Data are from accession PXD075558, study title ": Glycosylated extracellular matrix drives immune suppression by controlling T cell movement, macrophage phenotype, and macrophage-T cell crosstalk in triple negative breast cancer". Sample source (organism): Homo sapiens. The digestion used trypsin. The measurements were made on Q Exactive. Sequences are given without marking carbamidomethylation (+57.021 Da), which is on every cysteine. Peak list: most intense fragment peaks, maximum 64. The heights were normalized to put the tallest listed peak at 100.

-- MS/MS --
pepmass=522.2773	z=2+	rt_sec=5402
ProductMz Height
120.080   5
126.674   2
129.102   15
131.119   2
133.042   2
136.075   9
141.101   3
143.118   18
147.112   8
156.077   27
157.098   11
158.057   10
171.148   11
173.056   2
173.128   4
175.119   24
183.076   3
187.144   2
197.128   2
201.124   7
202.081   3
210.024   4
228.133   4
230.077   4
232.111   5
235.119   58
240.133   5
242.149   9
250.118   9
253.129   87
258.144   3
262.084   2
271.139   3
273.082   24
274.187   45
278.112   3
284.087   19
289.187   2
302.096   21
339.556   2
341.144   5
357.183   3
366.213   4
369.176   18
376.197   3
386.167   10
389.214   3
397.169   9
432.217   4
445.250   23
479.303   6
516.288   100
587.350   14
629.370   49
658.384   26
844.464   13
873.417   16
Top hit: [+43.0058]-NDLAVVDVR
Match confidence: fairly high, 90%
Competing matches: none in contention
Mods: carbamylation on the N-terminus | Precursor error: -0.6 ppm | Share of listed intensity explained: 20% | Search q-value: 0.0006 | Protein's organism: Homo sapiens | Measured neutral mass: 1042.540 Da | Order not shown by the fragments: none
Matched peaks: y1 175.119 | y2 274.187 | y3 389.214 | y5 587.350 | y6 658.384 | b1 158.057 | b2 273.082 | b3 386.167